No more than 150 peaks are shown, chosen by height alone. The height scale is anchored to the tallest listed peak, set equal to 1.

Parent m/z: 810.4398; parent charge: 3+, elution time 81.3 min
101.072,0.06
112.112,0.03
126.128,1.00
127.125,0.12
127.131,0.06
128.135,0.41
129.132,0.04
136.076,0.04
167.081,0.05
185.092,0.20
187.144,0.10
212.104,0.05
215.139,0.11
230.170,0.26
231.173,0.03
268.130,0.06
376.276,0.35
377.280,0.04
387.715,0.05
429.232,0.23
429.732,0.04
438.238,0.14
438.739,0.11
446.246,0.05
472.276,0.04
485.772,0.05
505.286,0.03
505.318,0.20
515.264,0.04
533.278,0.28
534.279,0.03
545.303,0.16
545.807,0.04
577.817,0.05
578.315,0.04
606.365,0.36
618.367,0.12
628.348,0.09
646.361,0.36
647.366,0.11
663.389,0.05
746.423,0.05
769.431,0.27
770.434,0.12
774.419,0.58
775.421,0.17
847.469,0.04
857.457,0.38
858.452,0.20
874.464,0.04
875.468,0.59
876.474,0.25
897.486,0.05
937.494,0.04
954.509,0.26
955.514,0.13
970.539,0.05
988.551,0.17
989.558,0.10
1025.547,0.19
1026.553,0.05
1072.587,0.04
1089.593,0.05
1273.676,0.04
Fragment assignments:
imm(Q): 101.072
reporter: 126.128
reporter: 127.125
reporter: 127.131
reporter: 128.135
reporter: 129.132
imm(Y): 136.076
internal TI-CO: 187.144
internal TI: 215.139
intact tag: 230.170
intact tag M+1: 231.173
y(1): 376.276
y(1) M+1: 377.280
b(2): 446.246
a(3): 505.286
y(2): 505.318
b(3)-H2O: 515.264
b(3): 533.278
b(3) M+1: 534.279
y(3): 606.365
a(4): 618.367
b(4)-H2O: 628.348
b(4): 646.361
b(4) M+1: 647.366
a(5): 746.423
y(4): 769.431
y(4) M+1: 770.434
b(5): 774.419
b(5) M+1: 775.421
a(6): 847.469
b(6)-H2O: 857.457
b(6): 875.468
b(6) M+1: 876.474
y(5): 897.486
y(6): 954.509
y(6) M+1: 955.514
b(7)-H2O: 970.539
b(7): 988.551
b(7) M+1: 989.558
y(7): 1025.547
y(7) M+1: 1026.553
b(8): 1089.593
b(10)-H2O: 1273.676
Best candidate: [TMT6plex]-SESLQTITTTLAGQYTEK[TMT6plex]
Match confidence: very high
Alternatives: none found
Molecular formula: C100[13C]8H179N23[15N]2O37
Mass error: -5.2 ppm
Bond coverage: 14 of 17
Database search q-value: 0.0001
Observed mass: 2428.298 Da

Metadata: Sampled organism(s): Danio rerio. Conditions of this sample: material: liver; time: 21 days exposure. Digestion: trypsin. Acquired on Q Exactive.